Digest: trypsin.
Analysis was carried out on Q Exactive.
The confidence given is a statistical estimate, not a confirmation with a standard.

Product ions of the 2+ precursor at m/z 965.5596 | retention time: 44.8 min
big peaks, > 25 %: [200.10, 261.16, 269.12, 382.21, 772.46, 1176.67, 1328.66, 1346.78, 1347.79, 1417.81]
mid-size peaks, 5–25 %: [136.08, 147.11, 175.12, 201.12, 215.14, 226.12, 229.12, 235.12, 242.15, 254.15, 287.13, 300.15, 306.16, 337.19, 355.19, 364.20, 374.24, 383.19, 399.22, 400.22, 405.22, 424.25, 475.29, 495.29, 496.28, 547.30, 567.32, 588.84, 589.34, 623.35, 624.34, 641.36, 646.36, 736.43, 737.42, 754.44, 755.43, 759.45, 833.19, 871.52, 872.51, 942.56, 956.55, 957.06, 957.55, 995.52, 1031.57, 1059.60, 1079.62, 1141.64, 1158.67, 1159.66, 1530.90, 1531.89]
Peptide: QASILAGLPHAVPSLTLNK
Certainty: high
Elemental formula: C87H148N24O25
Theoretical neutral mass: 1929.1047 Da
Mass error: -0.1 ppm
Share of listed intensity explained: 76%
Precursor neutral mass: 1929.105 Da
Peaks accounted for: y1+ 147.11; y2+ 261.16; y3+ 374.24; y4+ 475.29; y7+ 772.46; y8+ 871.52; y9+ 942.56; y10+ 1079.62; y11+ 1176.67; y11++ 588.84; y13+ 1346.78; y14+ 1417.81; y15+ 1530.90; b2+ 200.10; b3+ 287.13; b4+ 400.22; b7+ 641.36; b8+ 754.44; b11+ 1059.60; b12+ 1158.67; y7-NH3+ 755.43; y11-NH3+ 1159.66; b3-H2O+ 269.12; b4-H2O+ 382.21; b4-NH3+ 383.19; b5-H2O+ 495.29; b5-NH3+ 496.28; b6-NH3+ 567.32; b7-H2O+ 623.35; b7-NH3+ 624.34; b8-H2O+ 736.43; b8-NH3+ 737.42; b12-NH3+ 1141.64; p-H2O++ 956.55; internal-SI 201.12; internal-LT 215.14; internal-PH 235.12; internal-LAG 242.15; internal-PHA 306.16; internal-PSLT 399.22; internal-GLPH 405.22; y11++ isotope 589.34; p-H2O++ isotope 957.06